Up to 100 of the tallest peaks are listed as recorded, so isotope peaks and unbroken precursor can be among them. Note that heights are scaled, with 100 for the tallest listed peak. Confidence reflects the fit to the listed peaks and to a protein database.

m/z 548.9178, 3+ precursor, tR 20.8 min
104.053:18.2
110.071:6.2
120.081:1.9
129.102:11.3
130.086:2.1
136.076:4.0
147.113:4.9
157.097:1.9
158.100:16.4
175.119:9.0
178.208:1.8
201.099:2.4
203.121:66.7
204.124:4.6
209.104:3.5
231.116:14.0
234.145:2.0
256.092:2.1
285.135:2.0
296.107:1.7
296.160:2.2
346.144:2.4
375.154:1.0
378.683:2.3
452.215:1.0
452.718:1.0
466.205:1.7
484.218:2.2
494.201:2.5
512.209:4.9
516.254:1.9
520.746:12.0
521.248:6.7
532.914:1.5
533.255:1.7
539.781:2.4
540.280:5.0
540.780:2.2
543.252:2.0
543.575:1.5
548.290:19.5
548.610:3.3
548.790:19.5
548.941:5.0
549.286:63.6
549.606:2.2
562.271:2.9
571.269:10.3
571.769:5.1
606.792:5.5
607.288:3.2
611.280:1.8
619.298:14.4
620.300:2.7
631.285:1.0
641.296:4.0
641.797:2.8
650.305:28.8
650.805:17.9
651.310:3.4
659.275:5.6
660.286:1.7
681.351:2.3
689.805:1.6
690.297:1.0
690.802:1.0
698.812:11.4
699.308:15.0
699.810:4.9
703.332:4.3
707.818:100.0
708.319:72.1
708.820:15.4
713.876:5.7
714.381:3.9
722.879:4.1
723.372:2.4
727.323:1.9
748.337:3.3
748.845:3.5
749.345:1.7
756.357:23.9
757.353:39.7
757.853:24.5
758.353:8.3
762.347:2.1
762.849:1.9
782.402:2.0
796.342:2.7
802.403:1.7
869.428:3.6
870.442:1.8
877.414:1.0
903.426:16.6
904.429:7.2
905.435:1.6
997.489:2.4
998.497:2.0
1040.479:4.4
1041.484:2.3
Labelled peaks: y(12)++ = 707.818; y(12)++ 13C = 708.319; a(2) = 203.121; y(13)++ = 757.353; y(11)++ = 650.305; y(13)++ 13C = 757.853; y(6) = 756.357; imm(M) = 104.053; y(11)++ 13C = 650.805; y(7) = 903.426; y(12)++ 13C2 = 708.820; y(12)-NH3++ = 699.308; y(5) = 619.298; b(2) = 231.116; y(8)++ = 520.746; y(12)-H2O++ = 698.812; y(9)++ = 571.269; y(1) = 175.119; y(13)++ 13C2 = 758.353; y(7) 13C = 904.429; y(8)++ 13C = 521.248; imm(H) = 110.071; y(10)++ = 606.792; y(9)++ 13C = 571.769; y(12)-NH3++ 13C = 699.810; a(2) 13C = 204.124; y(8) = 1040.479; y(11)-H2O++ = 641.296; y(13)-NH3++ = 748.845; y(11)++ 13C2 = 651.310; y(10)++ 13C = 607.288; y(4) = 562.271; y(11)-H2O++ 13C = 641.797; y(5) 13C = 620.300; b(3) = 346.144; y(6)++ = 378.683; y(8) 13C = 1041.484; int. HF = 285.135; imm(F) = 120.081; y(13)-NH3++ 13C = 749.345; y(7) 13C2 = 905.435; y(7)++ = 452.215; y(7)++ 13C = 452.718; int. DSAT = 375.154
Putative peptide: MVDSATHFHGNC(cam)LR
Estimated confidence: near certain, 99%
Formula: C68H105N23O21S2; Intensity explained: 70%; Bond coverage: 11 of 13; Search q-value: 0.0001

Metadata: Synthetic tryptic peptides representing human proteins were made in pools of about 1,000 peptides and measured by LC-MS/MS. Runs differ by peptide pool and by fragmentation method (HCD, CID, ETD, EThCD), to build a spectral library for deep-learning spectrum prediction. The sample: run type: standard; material: synthetic tryptic peptide pool. Fragmentation: HCD; instrument: Orbitrap Fusion ETD. No biological sample was used; the peptides were synthesised.